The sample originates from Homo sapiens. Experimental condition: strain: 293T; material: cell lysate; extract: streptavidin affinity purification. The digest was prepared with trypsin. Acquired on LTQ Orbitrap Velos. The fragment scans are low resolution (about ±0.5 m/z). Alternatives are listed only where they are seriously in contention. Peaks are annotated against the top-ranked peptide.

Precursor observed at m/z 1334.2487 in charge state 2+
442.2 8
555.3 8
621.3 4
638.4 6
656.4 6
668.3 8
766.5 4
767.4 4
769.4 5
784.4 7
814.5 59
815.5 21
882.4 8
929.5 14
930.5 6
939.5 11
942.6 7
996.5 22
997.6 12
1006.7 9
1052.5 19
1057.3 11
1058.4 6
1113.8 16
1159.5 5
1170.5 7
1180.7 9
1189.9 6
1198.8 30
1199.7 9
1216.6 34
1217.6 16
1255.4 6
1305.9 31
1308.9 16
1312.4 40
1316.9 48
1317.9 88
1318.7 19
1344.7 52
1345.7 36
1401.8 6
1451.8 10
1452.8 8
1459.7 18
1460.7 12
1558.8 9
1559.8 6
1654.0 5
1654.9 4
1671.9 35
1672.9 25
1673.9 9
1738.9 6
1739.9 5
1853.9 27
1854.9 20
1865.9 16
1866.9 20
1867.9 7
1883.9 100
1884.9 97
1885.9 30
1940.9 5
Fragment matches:
ion	m/z
b4	442.2
b5	555.3
b6-H2O	638.4
b6	656.4
y6-H2O	668.3
b7-H2O	766.5
b7-NH3	767.4
b7	784.4
y7	814.5
y7 M+1	815.5
y8	929.5
y8 M+1	930.5
y17++	942.6
b9	996.5
b9 M+1	997.6
y18++	1006.7
y19++	1057.3
y20++	1113.8
y10	1159.5
a11	1180.7
y22++	1198.8
y11	1216.6
y11 M+1	1217.6
y23++	1255.4
y12	1344.7
y12 M+1	1345.7
b13	1451.8
b13 M+1	1452.8
y13	1459.7
y13 M+1	1460.7
y14	1558.8
y14 M+1	1559.8
y15-H2O	1654.0
y15	1671.9
y15 M+1	1672.9
b16	1738.9
b16 M+1	1739.9
b17	1853.9
b17 M+1	1854.9
y17-H2O	1865.9
y17	1883.9
y17 M+1	1884.9
Best hit: (+57.02)-TIGILTKPDLVDKGTEDKVVDVVR (probable, 90%)
Modified residues: carbamidomethylation on the N-terminus
Elemental formula: C117H203N31O39
Theoretical neutral mass: 2666.4854 Da
Mass error: -1.0 ppm
Cleavages seen: 14 of 23
Source protein: Interferon-induced GTP-binding protein Mx1 (MX1, P20591)
Neutral mass: 2666.483 Da
Residues whose order the peaks leave open: G3-I4, P8-D9, T15-E16, K18-R24